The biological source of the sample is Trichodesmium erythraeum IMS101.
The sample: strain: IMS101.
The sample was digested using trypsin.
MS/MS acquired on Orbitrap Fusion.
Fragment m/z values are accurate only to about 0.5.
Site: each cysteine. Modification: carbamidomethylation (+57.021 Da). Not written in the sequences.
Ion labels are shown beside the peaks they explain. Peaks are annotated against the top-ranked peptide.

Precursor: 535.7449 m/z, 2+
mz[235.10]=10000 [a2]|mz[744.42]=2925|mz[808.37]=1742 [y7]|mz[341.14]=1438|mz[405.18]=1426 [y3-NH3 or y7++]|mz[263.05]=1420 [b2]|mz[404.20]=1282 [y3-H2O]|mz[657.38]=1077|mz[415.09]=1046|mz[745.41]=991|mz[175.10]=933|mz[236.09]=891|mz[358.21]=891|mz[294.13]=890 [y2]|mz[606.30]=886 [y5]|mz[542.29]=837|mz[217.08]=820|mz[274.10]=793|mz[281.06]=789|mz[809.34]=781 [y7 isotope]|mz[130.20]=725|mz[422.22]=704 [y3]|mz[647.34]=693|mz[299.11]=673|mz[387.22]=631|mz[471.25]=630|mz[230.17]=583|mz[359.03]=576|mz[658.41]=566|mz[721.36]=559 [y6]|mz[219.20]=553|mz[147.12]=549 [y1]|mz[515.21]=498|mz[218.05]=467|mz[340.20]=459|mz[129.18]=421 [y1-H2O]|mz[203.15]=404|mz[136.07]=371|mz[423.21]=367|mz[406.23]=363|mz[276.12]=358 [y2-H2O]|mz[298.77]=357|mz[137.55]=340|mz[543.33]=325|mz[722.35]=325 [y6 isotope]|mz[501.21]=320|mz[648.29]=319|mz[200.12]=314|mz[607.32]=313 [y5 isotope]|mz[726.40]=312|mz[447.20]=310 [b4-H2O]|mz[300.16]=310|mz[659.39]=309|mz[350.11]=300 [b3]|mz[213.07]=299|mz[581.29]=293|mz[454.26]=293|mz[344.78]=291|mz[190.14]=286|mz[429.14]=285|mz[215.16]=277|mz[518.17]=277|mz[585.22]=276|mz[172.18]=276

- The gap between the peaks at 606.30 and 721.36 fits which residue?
  The gap comes to 115.06. The residue that fits is aspartate (D), residue mass 115.03.

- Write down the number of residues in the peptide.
  The peptide is 9 residues long.

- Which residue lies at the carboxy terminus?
  Lysine, i.e. K.

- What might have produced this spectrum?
  DFSDAIQM[Oxidation]K (confidence 0.99)

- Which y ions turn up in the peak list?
  y1, y2, y3, y5, y6 and y7.